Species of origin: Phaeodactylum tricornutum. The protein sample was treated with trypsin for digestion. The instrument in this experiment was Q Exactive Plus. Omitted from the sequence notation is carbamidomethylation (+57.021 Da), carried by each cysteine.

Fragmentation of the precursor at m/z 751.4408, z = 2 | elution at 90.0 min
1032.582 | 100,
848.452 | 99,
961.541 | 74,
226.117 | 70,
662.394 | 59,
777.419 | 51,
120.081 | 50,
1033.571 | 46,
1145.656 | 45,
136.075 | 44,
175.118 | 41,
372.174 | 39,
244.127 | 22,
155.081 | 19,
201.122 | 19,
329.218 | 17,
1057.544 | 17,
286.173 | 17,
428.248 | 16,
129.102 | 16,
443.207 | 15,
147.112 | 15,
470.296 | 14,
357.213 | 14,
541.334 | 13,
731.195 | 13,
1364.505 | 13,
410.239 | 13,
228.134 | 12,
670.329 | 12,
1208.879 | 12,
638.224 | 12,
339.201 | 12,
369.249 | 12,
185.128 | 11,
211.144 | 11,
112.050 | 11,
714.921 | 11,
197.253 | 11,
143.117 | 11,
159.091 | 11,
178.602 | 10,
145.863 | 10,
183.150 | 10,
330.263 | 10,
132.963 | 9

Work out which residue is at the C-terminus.
R (arginine).

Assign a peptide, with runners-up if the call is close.
ATALLALADFIINR 99%

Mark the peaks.
y1: 175.118
y5: 662.394
y6: 777.419
y7: 848.452
y8: 961.541
y9: 1032.582
y10: 1145.656
b3: 244.127
b4: 357.213
b5: 470.296
b6: 541.334
b2-18: 155.081
b3-18: 226.117
b4-18: 339.201
a4: 329.218
internal-AL: 185.128
internal-IN: 228.134
internal-TAL: 286.173
internal-ALLA: 369.249
imm. F: 120.081

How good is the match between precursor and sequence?
The m/z should be 751.4405 in theory, so the error is +0.4 ppm.

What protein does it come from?
Uncharacterized protein (PTTT1_LOCUS47475, A0A8J9SHV6), residues 178 to 191.

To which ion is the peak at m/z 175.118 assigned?
m/z 175.118 = y1; the last residue (R), charge 1+.